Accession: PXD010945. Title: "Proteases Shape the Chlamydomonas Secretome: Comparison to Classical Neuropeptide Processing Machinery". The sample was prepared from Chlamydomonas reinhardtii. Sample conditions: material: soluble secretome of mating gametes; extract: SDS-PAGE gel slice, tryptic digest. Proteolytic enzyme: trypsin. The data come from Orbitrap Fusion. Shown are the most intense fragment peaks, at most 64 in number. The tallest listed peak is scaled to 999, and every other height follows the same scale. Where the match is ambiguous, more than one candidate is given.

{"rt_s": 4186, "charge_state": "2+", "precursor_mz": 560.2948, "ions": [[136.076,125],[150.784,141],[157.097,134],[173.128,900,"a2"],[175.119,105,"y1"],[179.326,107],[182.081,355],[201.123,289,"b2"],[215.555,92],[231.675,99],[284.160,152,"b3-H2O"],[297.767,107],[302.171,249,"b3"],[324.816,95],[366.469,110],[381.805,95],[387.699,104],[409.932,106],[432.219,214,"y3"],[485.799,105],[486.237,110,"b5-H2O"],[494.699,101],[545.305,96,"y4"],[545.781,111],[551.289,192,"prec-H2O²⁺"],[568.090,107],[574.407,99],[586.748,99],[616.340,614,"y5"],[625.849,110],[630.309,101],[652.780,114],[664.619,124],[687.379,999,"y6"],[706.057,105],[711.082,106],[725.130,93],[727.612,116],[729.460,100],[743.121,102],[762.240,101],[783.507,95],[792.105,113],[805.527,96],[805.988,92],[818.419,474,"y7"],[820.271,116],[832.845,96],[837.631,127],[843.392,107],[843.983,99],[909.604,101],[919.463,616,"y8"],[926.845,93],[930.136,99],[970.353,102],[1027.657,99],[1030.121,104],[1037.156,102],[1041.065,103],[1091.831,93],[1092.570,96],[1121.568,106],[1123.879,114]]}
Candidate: SLTMAALEQR, probability 0.99
Modifications: none; Precursor mass error: -0.3 ppm; Share of listed intensity explained: 47%; Bond coverage: 7 of 9; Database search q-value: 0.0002; Source protein: Citrate synthase (CHLRE_12g514750v5, A8JHC9); Location: 454-463; Measured neutral mass: 1118.575 Da; Order taken from the database: S1-L2, E8-Q9